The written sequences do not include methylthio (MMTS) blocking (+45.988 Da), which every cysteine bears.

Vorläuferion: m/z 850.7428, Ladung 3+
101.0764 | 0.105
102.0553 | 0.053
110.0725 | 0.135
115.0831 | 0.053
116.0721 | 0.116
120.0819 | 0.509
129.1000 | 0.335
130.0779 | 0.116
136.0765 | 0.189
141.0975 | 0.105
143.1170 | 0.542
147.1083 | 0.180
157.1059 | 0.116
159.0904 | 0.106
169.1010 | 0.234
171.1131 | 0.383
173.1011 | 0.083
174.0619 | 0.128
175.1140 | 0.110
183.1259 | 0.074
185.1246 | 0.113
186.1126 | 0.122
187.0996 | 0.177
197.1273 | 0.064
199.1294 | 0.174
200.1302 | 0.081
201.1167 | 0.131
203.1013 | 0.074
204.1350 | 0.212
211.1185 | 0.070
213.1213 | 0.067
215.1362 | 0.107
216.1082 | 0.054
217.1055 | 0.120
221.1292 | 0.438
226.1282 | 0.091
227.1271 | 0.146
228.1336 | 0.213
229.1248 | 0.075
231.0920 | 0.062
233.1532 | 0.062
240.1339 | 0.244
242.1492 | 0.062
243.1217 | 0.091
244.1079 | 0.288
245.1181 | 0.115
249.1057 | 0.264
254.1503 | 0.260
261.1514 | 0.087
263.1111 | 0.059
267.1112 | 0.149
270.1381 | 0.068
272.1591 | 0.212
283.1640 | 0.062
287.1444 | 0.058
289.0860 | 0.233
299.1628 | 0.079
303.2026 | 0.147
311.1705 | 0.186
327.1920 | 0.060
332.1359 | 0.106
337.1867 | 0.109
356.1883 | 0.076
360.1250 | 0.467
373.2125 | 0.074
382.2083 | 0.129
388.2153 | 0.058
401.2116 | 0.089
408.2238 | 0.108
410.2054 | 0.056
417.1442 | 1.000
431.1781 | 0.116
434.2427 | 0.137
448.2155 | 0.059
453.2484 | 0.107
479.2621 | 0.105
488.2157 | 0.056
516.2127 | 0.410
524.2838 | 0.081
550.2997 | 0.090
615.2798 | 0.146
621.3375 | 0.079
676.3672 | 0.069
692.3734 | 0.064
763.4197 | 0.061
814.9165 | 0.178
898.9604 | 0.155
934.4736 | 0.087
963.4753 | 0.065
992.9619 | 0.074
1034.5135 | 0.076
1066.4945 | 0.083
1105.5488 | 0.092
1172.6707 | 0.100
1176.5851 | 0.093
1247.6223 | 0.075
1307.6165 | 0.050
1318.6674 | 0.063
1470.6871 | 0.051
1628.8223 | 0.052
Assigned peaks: a2 143.1170, imm. F 120.0819, b2 171.1131, b3-H2O 254.1503, y2 204.1350, b3 272.1591, imm. Y 136.0765, y3 303.2026, y4 434.2427, imm. H 110.0725, y19(2+) 1066.4945, y18(2+) 992.9619, y6 676.3672, internal-NIYG 448.2155, internal-NEIM 488.2157, imm. E 102.0553, y13 1470.6871, y12 1307.6165
Interpretation: GITFFDTANIYGHEGHNEIMVGK (90%)
Chemical formula: C114H168N30O35S
Mass error: +2.2 ppm
Matched intensity: 23%
Bond coverage: 10 of 22
Residues the ladder does not order: G1-I2, D6-I10, G12-N17, E18-I19, G22-K23

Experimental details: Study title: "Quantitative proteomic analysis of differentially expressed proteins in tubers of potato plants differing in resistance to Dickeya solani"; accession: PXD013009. Sample source (organism): Solanum tuberosum. The sample: material: tuber tissue. Proteolysis was carried out with trypsin. Analysis was carried out on Q Exactive.